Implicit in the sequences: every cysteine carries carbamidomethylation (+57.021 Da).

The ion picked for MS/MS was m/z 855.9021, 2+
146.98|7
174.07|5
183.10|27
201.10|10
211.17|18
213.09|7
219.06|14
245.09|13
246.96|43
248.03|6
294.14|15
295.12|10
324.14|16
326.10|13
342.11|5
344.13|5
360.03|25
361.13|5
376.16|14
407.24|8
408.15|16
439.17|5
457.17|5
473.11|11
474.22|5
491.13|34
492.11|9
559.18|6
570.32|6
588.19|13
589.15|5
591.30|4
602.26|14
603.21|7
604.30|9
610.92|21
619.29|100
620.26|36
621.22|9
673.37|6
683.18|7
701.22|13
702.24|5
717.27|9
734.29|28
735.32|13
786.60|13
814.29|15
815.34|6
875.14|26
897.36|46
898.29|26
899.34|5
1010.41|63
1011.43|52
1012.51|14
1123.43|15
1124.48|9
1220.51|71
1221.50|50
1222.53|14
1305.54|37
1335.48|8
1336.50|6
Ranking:
* MDEDPILYDPDIFK, high
Modifications: none
Precursor error: +2.2 ppm
Matched intensity: 66%
Backbone bonds with an ion: 11 of 13
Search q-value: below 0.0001
Organism: Filifactor alocis
Fragment assignments: 146.98 (y(1)) | 219.06 (a(2)) | 246.96 (b(2)) | 294.14 (y(2)) | 376.16 (b(3)) | 407.24 (y(3)) | 473.11 (b(4)-H2O) | 474.22 (b(4)-H2O iso1) | 491.13 (b(4)) | 492.11 (b(4) iso1) | 588.19 (b(5)) | 589.15 (b(5) iso1) | 602.26 (y(5)-NH3) | 603.21 (y(5)-NH3 iso1) | 610.92 (y(10)++) | 619.29 (y(5)) | 620.26 (y(5) iso1) | 683.18 (b(6)-H2O) | 701.22 (b(6)) | 702.24 (b(6) iso1) | 717.27 (y(6)-NH3) | 734.29 (y(6)) | 735.32 (y(6) iso1) | 814.29 (b(7)) | 815.34 (b(7) iso1) | 897.36 (y(7)) | 898.29 (y(7) iso1) | 1010.41 (y(8)) | 1123.43 (y(9)) | 1124.48 (y(9) iso1) | 1220.51 (y(10)) | 1221.50 (y(10) iso1) | 1335.48 (y(11)) | 1336.50 (y(11) iso1)

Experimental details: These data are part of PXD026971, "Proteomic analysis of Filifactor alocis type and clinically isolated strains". The sample originates from Filifactor alocis. The sample: material: cells; medium: fastidious anaerobe agar; time: 3 days; extract: tryptic digest (PreOmics iST). Digestion was done with trypsin. Fragmentation by HCD; spectra measured on Orbitrap Fusion. Fragments were measured at unit resolution, so match them within 0.5 m/z.